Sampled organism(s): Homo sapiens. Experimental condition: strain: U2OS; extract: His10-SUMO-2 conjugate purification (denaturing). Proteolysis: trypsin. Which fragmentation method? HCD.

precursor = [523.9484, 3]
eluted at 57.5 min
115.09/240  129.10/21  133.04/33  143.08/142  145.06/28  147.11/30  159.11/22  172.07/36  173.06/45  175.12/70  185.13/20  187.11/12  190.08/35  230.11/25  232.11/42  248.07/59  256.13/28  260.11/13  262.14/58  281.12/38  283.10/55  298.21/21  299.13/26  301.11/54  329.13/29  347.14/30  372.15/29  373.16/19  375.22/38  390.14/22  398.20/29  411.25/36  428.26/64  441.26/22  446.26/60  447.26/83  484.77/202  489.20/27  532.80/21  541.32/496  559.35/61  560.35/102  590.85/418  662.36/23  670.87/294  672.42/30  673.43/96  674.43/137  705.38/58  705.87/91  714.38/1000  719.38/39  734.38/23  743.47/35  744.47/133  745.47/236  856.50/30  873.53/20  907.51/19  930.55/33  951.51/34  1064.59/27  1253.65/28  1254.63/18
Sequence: [Carbamyl]-VSC[Carbamidomethyl]VLSSNLRHVR (high)
PTMs: carbamylation on the N-terminus and carbamidomethylation on C3
Elemental formula: C64H112N24O20S
Error: +1.8 ppm
Intensity explained: 64%
From protein: Anaphase-promoting complex subunit 4 (ANAPC4, Q9UJX5)
Protein positions: 730-742
Protein's organism: Homo sapiens
Precursor neutral mass: 1568.823 Da
Fragment matches: 115.09 -> a1; 133.04 -> imm C(cam); 143.08 -> b1; 175.12 -> y1; 230.11 -> b2; 232.11 -> int C[Carbamidomethyl]V-CO; 248.07 -> int SC[Carbamidomethyl]; 260.11 -> int C[Carbamidomethyl]V; 329.13 -> int SC[Carbamidomethyl]V-H2O; 347.14 -> int SC[Carbamidomethyl]V; 390.14 -> b3; 411.25 -> y3; 441.26 -> y7 2+; 484.77 -> y8 2+; 532.80 -> y9-NH3 2+; 541.32 -> y9 2+; 590.85 -> y10 2+; 662.36 -> y11-NH3 2+; 670.87 -> y11 2+; 705.38 -> y12-H2O 2+; 705.87 -> y12-NH3 2+; 714.38 -> y12 2+; 951.51 -> y8-NH3; 1064.59 -> y9-NH3